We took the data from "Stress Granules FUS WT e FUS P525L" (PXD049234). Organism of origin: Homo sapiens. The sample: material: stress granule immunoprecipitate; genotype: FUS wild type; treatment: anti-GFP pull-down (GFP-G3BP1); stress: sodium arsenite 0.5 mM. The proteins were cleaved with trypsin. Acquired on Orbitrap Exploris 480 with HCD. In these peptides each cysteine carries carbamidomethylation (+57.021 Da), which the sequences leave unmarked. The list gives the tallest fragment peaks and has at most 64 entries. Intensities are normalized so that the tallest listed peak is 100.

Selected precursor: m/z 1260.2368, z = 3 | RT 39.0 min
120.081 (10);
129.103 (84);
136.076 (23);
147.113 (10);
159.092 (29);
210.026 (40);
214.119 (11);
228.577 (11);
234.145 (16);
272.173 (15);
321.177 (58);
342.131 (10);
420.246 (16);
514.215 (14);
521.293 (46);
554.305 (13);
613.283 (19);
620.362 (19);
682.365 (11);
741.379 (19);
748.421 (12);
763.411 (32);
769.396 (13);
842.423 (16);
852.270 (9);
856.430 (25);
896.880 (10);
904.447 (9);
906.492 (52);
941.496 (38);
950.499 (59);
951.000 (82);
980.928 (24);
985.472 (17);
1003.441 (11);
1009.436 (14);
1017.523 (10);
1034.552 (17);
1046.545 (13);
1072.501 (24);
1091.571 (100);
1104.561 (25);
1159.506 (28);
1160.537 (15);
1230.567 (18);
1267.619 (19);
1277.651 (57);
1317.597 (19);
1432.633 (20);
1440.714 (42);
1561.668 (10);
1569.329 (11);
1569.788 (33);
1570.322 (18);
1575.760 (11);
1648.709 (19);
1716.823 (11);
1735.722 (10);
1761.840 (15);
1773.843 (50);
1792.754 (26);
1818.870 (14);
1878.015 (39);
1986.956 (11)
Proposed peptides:
- LLEQAHAPWLWDDWGPAGSSEDSASSESSGAGGPAPR [99%]
PTMs: none; Mass error: -1.2 ppm; Cleavages seen: 19 of 36; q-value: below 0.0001; Protein match: Centriole, cilia and spindle-associated protein (CCSAP, Q6IQ19); Organism: Homo sapiens; Order taken from the database: L1-A7, P8-W9, L10-D13, P16-A17, A24-S25, G30-A31, G32-A35, P36-R37
Peak labels: imm(W) 159.092; y2 272.173; y6 554.305; y8 682.365; b7 763.411; y9 769.396; y10 856.430; y20++ 896.880; y22++ 980.928; y11 985.472; y23++ 1009.436; b9 1046.545; y12 1072.501; y14 1230.567; y15 1317.597; y16 1432.633; y17 1561.668; b13 1575.760; y18 1648.709; y19 1735.722; b14 1761.840; y20 1792.754; b15 1818.870; b17 1986.956